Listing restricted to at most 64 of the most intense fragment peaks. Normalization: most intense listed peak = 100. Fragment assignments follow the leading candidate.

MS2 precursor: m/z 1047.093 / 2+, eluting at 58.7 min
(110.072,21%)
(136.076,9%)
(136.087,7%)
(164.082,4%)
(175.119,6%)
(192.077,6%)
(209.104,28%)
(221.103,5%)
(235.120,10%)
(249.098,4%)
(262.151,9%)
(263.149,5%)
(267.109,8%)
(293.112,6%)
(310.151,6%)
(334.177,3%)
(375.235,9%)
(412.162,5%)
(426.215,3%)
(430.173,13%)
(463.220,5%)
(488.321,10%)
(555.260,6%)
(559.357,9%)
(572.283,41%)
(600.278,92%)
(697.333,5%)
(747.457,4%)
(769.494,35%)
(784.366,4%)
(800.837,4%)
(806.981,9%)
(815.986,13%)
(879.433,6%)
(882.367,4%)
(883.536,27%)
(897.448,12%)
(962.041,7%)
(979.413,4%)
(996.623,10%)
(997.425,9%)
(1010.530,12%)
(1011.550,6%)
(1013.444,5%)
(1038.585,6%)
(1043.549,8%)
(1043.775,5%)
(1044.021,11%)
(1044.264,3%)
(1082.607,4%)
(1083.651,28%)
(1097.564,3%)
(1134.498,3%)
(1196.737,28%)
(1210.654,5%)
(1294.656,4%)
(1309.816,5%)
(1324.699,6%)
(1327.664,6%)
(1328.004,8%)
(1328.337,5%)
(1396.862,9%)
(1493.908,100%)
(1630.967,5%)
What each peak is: 110.072 imm(H), 136.076 imm(Y), 175.119 y1, 235.120 int. HP, 249.098 int. EH-H2O, 262.151 y2, 267.109 int. EH, 293.112 int. YE, 334.177 b3, 375.235 y3, 412.162 int. YEH-H2O, 430.173 int. YEH, 463.220 b4, 488.321 y4, 559.357 y5, 572.283 a5, 600.278 b5, 697.333 b6, 747.457 y14++, 769.494 y7, 784.366 b7, 806.981 y15-H2O++, 815.986 y15++, 879.433 b8-H2O, 883.536 y8, 897.448 b8, 962.041 y17++, 996.623 y9, 1010.530 b9, 1038.585 p-NH3++, 1083.651 y10, 1097.564 b10, 1196.737 y11, 1210.654 b11, 1309.816 y12, 1324.699 b12, 1396.862 y13, 1493.908 y14, 1630.967 y15
Peptide: AVYEHPSILSLNPLALISR (99%)
PTMs: none
Molecular formula: C96H157N25O27
Calculated monoisotopic mass: 2092.1681 Da
Explained intensity: 79%
Bond coverage: 16 of 18
Protein match: Biotinidase (BTD, P43251)
Protein positions: 61-79

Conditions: The sample material stems from Homo sapiens. The spectra were recorded with HCD fragmentation.